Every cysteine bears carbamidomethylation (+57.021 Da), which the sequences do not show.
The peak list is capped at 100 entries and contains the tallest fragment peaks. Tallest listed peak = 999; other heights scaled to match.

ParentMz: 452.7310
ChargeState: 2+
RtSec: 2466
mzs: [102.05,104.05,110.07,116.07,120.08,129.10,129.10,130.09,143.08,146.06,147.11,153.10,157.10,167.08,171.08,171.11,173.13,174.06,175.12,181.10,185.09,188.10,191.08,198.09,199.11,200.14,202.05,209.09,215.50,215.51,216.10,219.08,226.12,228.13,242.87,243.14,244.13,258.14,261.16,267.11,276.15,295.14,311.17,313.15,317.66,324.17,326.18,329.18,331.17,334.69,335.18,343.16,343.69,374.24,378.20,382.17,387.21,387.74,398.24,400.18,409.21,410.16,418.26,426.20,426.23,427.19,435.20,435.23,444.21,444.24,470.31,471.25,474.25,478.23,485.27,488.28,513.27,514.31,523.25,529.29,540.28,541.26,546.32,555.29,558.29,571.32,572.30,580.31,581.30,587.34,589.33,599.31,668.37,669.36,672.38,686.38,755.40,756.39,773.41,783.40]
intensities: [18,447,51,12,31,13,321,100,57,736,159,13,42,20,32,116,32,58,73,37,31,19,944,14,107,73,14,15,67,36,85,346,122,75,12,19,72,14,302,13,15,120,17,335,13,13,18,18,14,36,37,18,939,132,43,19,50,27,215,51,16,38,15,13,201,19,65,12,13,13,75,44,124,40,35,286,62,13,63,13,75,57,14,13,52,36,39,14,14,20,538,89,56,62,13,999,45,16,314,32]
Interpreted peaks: 686.38 = y6, 191.08 = a2, 343.69 = y6++, 589.33 = y5, 104.05 = Imm-M, 219.08 = b2, 313.15 = int PTN, 129.10 = y1-H2O, 773.41 = y7, 261.16 = y2, 488.28 = y4, 426.23 = int PTNI, 147.11 = y1, 374.24 = y3, 295.14 = int PTN-H2O, 171.11 = int PT-CO, 199.11 = int PT, 130.09 = y1-NH3, 216.10 = int TN, 540.28 = int PTNIN, 228.13 = int NI, 200.14 = int NI-CO, 244.13 = y2-NH3, 669.36 = y6-NH3, 668.37 = y6-H2O, 400.18 = int SPTN, 387.21 = y7++, 755.40 = y7-H2O, 471.25 = y4-NH3, 378.20 = y7-H2O++, 157.10 = int SP-CO, 572.30 = y5-NH3, 335.18 = y6-NH3++, 181.10 = int PT-H2O, 334.69 = y6-H2O++, 571.32 = y5-H2O, 185.09 = int SP, 167.08 = int SP-H2O, 188.10 = int TN-CO, 243.14 = y2-H2O, 329.18 = int TNI, 311.17 = int TNI-H2O, 756.39 = y7-NH3, 198.09 = int TN-H2O
Matches: {"MSPTNINK": "99%"}
PTMs: none
Formula: C37H65N11O13S
Precursor mass error: -1.1 ppm
Bond coverage: 7 of 7
Observed mass: 903.447 Da
Order not fixed by the main ion series: none

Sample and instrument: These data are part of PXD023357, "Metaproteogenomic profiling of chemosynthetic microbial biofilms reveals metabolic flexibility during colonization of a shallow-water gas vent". Sample details: organism: microbial mat metagenome (Epsilon- and Gammaproteobacteria); material: filamentous microbial biofilm; setting: shallow-water marine gas vent, about 3 m depth; extract: total protein, Laemmli buffer and urea, in-gel trypsin digest; method: label-free nanoLC-MS/MS, C18, Q Exactive HF, data-dependent acquisition. The protein sample was treated with trypsin for digestion.